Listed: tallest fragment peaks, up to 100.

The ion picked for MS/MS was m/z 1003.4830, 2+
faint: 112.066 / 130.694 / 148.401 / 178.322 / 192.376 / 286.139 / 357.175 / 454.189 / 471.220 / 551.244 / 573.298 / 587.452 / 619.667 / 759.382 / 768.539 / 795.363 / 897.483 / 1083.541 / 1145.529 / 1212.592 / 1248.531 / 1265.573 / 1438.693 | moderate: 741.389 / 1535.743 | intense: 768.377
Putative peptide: GEVANPPEEWGVPAPGGGSAK - 0.90
Mods: none
Calculated mass: 2004.9541 Da
Intensity explained: 84%
Bond coverage: 9 of 20
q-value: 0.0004
Species: Rhodotorula toruloides
Observed mass: 2004.951 Da
Order not fixed by the main ion series: G1-V3, P7-E8, G11-V12, P13-A14, P15-K21
Assigned peaks:
mz,ion
768.38,y16++
1535.74,y16
741.39,y9
1438.69,y15
573.30,y7
286.14,b3
1083.54,y12
897.48,y11
1265.57,b12
454.19,b5-NH3
759.38,y16-H2O++
1212.59,y13
471.22,b5
551.24,b6-NH3
357.18,b4

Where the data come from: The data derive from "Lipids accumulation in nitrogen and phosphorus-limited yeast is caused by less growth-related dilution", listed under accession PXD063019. Organisms in this study: Yarrowia lipolytica and Rhodotorula toruloides. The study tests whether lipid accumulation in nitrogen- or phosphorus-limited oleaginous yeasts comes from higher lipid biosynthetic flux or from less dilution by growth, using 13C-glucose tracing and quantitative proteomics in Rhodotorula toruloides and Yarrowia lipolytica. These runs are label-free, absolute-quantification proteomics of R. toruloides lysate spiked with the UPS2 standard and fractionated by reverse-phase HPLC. Conditions of this sample: strain: IFO0880; material: cells; method: label-free data-dependent acquisition, Orbitrap Fusion Lumos. Digestion protease: trypsin. These are HCD spectra.